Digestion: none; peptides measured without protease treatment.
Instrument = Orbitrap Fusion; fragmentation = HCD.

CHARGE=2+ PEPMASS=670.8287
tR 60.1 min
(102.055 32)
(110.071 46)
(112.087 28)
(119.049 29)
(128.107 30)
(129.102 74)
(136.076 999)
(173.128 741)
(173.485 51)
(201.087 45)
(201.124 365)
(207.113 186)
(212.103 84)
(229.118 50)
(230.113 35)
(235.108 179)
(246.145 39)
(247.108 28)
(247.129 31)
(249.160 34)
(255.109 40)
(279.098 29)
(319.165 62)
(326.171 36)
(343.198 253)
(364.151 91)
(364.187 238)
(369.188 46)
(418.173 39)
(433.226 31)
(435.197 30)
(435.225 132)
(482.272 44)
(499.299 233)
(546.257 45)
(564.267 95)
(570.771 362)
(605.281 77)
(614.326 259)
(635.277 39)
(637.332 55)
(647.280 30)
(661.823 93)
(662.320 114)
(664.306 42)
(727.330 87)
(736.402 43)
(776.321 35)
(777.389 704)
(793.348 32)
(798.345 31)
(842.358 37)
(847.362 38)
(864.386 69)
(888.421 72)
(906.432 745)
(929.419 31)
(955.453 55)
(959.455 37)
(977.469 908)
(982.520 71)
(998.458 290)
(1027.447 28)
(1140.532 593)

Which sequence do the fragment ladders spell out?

Taking the precursor at m/z 670.8287 with its charge of 2+, we get a neutral mass of 1339.643 Da.

y ions, from the C-terminus, starting at water plus a proton (19.018):
y2 246.145: +227.127 = a gap, perhaps A + R, or L/I + N, or Q + V
y3 343.198: +97.053 = P
y4 499.299: +156.101 = R
y5 614.326: +115.027 = D
y6 777.389: +163.063 = Y
y7 906.432: +129.043 = E
y8 977.469: +71.037 = A
y9 1140.532: +163.063 = Y
Delta mass, final y ion to intact peptide (MH+): 200.12 = a gap, perhaps L/I + S, or T + V

b series read N-terminus first; origin at a proton (1.007):
b2 201.124: +200.117 = a gap, perhaps L/I + S, or T + V
b3 364.187: +163.063 = Y
b4 435.225: +71.038 = A
b5 564.267: +129.042 = E
b6 727.330: +163.063 = Y
b7 842.358: +115.028 = D
b8 998.458: +156.100 = R
Beyond the last b ion, up to the whole peptide (MH+, less water): 324.18 = a gap, not read here

The steps fix <gap 200.117>YAEYDRP<gap 227.127>, where a mass stands for residues that they leave open.

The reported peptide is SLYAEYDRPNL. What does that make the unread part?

Gap 200.117 -> SL (200.116)
Gap 227.127 -> NL (227.127)
Whole peptide: calculated 1339.641 Da, measured 1339.643.

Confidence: firm
Annotated peaks: {"102.06": "imm E", "112.09": "imm R-NH3", "136.08": "imm Y", "173.13": "a2", "201.09": "int. AE", "201.12": "b2", "207.11": "int. YA-CO", "212.10": "int. PN", "229.12": "y2-NH3", "235.11": "int. YA", "246.15": "y2", "279.10": "int. YD", "326.17": "y3-NH3", "343.20": "y3", "364.15": "int. YAE", "364.19": "b3", "369.19": "int. DRP", "435.20": "int. YDR", "435.23": "b4", "482.27": "y4-NH3", "499.30": "y4", "546.26": "b5-H2O", "564.27": "b5", "570.77": "y9++", "605.28": "b10++", "614.33": "y5", "661.82": "precursor-H2O++", "662.32": "precursor-NH3++", "727.33": "b6", "777.39": "y6", "842.36": "b7", "888.42": "y7-H2O", "906.43": "y7", "959.46": "y8-H2O", "977.47": "y8", "998.46": "b8", "1140.53": "y9"}